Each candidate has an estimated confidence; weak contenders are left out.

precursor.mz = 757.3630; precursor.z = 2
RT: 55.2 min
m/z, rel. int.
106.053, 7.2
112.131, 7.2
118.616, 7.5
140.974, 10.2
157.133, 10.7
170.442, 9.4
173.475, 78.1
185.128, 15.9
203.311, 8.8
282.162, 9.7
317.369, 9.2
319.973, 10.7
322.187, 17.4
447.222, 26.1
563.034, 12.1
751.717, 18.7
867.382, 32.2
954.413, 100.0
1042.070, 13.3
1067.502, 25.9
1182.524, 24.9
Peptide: ALFDISSDDIDFR
Chance of being right: 99%
Competing matches: n/a
Modifications: none; Elemental formula: C67H100N16O24; Theoretical neutral mass: 1512.7096 Da; Error: +1.2 ppm; Intensity explained: 56%; Bond coverage: 6 of 12; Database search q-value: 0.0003; Taxon: Schizosaccharomyces japonicus; Neutral mass: 1512.711 Da
Assignments: 322.187 y(2)+ | 867.382 y(7)+ | 954.413 y(8)+ | 1067.502 y(9)+ | 1182.524 y(10)+ | 185.128 b(2)+ | 447.222 b(4)+ | 157.133 a(2)+

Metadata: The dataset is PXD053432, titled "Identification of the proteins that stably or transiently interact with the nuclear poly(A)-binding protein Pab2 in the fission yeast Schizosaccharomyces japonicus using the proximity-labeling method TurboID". Source organism: Schizosaccharomyces japonicus. Sample details: material: vegetative cells; genotype: Pab2-TurboID fusion; treatment: bait: Pab2-TurboID proximity labeling; extract: streptavidin enrichment of biotinylated proteins. For digestion, trypsin was used. MS2 spectra: HCD, acquired on Orbitrap Fusion.